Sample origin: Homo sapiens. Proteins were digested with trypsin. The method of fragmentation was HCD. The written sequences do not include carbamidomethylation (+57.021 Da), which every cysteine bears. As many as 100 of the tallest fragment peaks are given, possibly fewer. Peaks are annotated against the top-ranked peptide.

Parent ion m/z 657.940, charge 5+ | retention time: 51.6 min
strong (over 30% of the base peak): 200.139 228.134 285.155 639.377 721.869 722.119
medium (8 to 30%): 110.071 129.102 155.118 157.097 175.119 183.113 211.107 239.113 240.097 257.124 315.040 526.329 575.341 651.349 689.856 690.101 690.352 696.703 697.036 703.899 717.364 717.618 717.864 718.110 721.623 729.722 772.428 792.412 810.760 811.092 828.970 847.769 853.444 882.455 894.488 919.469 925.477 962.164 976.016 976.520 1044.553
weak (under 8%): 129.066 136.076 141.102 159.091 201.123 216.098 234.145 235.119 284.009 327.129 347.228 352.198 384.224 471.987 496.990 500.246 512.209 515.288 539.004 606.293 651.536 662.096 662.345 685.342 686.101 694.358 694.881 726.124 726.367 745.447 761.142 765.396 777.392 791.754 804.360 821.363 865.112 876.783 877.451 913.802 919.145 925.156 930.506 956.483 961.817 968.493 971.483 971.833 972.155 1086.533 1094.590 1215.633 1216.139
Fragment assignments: {"immonium H": 110.071, "internal-GV-28": 129.102, "immonium Y": 136.076, "internal-GV": 157.097, "immonium W": 159.091, "y1": 175.119, "a2": 200.139, "b2-17": 211.107, "internal-SQ": 216.098, "b2": 228.134, "internal-PH": 235.119, "b3": 285.155, "b4": 384.224, "y12(3+)": 515.288, "y8(2+)": 526.329, "y10(2+)": 639.377, "y16(3+)": 696.703, "y16(3+)+i": 697.036, "y11(2+)": 703.899, "y17(3+)": 729.722, "y12(2+)": 772.428, "y18(3+)": 791.754, "y19(3+)": 810.760, "y19(3+)+i": 811.092, "y13(2+)": 828.970, "y20(3+)": 853.444, "y21(3+)": 882.455, "y14(2+)": 894.488, "y22(3+)": 925.477, "y15(2+)": 976.016, "y15(2+)+i": 976.520, "y16(2+)": 1044.553, "y19(2+)": 1215.633, "y19(2+)+i": 1216.139}
Match: NLGVQQ[Deamidated]SQGWVHYMIHEPEPHILLFRR
Conf.: 30%
Other possibilities: NLGVQQSQ[Deamidated]GWVHYMIHEPEPHILLFRR 30%; NLGVQ[Deamidated]QSQGWVHYMIHEPEPHILLFRR 25%; NLGVQQSQGWVHYMIHEPEPHILLFRR at M+1 10%
Taxon: Homo sapiens
Precursor neutral mass: 3284.664 Da